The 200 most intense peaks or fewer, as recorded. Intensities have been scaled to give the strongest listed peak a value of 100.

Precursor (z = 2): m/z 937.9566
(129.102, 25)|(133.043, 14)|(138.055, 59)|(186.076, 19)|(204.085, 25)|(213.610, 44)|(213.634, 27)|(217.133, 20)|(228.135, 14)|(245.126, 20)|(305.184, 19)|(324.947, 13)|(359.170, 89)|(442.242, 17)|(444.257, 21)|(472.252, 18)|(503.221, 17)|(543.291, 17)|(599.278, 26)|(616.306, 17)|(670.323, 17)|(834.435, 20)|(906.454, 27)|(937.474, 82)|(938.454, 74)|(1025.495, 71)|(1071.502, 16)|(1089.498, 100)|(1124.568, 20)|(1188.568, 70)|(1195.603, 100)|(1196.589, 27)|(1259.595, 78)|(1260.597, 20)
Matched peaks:
- y3 +ASK, 305.184
- y4 +H, 442.242
- y10, 1089.498
- y11 +V, 1188.568
- y12 +A, 1259.595
- b5, 503.221
- b6 +I, 616.306
- y1-18, 129.102
- y10-64, 1025.495
- y10-18, 1071.502
- y11-64, 1124.568
- y12-64, 1195.603
- b6-17, 599.278
- b7-17, 670.323
- int AVG, 228.135
- int PFN, 359.170
- int PFNI, 472.252
- int PFNIA, 543.291
- y12 iso1, 1260.597
Potential peptides:
  GSPFNIAVGDKEM(ox)AHASK	0.90
PTMs: oxidation on M13 | Molecular formula: C80H127N23O27S | Calculated mass: 1873.8992 Da | Intensity explained: 60% | Bond coverage: 6 of 17 | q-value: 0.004 | Residues the ladder does not order: G1-N5, G9-A14, A16-K18

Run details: The sample was taken from Dreissena polymorpha. Proteins were subjected to digestion with trypsin. Acquisition instrument: Q Exactive HF.